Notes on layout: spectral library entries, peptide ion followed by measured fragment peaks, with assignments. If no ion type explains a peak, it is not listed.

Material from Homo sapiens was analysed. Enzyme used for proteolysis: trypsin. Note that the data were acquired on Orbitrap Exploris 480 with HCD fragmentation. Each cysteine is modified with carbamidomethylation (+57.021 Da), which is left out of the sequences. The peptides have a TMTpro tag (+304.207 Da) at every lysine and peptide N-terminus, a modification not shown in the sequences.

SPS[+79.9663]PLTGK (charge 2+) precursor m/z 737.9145
Masse 392.247 Int. 100 <b1>
Masse 688.925 Int. 67 <prec-H3PO4²⁺>
Masse 819.527 Int. 47 <y5>
Masse 558.321 Int. 45 <b3-H3PO4>
Masse 609.390 Int. 45 <y3>
Masse 305.214 Int. 41 <whole tag>
Masse 451.320 Int. 38 <y1>
Masse 985.601 Int. 35 <y7-H3PO4>
Masse 508.341 Int. 34 <y2>
Masse 364.252 Int. 12 <a1>
Masse 801.518 Int. 9 <y5-H2O>
Masse 722.471 Int. 7 <y4>
Masse 768.454 Int. 6 <b5-H3PO4>
Masse 869.507 Int. 5 <b6-H3PO4>
Masse 1083.582 Int. 5 <y7>
Masse 926.520 Int. 5 <b7-H3PO4>
Assignment confidence: very strong